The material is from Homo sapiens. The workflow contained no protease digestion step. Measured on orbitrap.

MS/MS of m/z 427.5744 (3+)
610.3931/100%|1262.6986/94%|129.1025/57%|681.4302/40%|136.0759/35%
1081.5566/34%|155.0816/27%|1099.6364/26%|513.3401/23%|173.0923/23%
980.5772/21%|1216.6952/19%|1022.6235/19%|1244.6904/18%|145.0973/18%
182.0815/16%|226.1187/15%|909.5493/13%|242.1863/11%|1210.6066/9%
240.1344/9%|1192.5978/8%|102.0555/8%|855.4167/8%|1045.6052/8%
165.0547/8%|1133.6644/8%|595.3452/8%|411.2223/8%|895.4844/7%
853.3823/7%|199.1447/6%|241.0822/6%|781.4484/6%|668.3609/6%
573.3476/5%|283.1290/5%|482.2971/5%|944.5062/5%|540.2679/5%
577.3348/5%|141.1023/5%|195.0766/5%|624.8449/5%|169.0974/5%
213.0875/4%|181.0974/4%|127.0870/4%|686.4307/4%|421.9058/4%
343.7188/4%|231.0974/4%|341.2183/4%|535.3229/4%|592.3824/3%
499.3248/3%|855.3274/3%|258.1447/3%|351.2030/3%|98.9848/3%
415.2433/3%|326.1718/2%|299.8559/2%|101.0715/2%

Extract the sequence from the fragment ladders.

With a charge of 3+, the precursor at m/z 427.5744 amounts to 1279.701 Da as a neutral molecule.

We read the y series from the C-terminus, starting from water plus a proton (19.018):
y1 182.0815: +163.0637 = Y
y2 283.1290: +101.0475 = T
y3 411.2223: +128.0933 = K
y4 540.2679: +129.0456 = E
y5 668.3609: +128.0930 = K
y6 781.4484: +113.0875 = L/I
y7 909.5493: +128.1009 = K
y8 1022.6235: +113.0742 = L/I
The last y ion falls 258.09 short of MH+, which corresponds to possibly E + E

Combined: {258.09}LKLKEKTY. These steps give only the mass of each gap. L = Leu or Ile.

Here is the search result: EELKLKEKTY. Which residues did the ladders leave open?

258.09 = EE (calculated 258.085)
Calculated mass 1279.702 Da; observed 1279.701 Da.

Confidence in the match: 99%
Fragment ions:
ion	m/z
a1+	102.0555
immonium Y	136.0759
y1+	182.0815
a2+	231.0974
b2-H2O+	241.0822
y2+	283.1290
y5-NH3++	326.1718
y3+	411.2223
KLKE internal	499.3248
y4+	540.2679
b5-H2O+	595.3452
y5+	668.3609
y6+	781.4484
y7+	909.5493
b8-H2O+	980.5772
y8+	1022.6235
b9+	1099.6364
y9-H2O+	1133.6644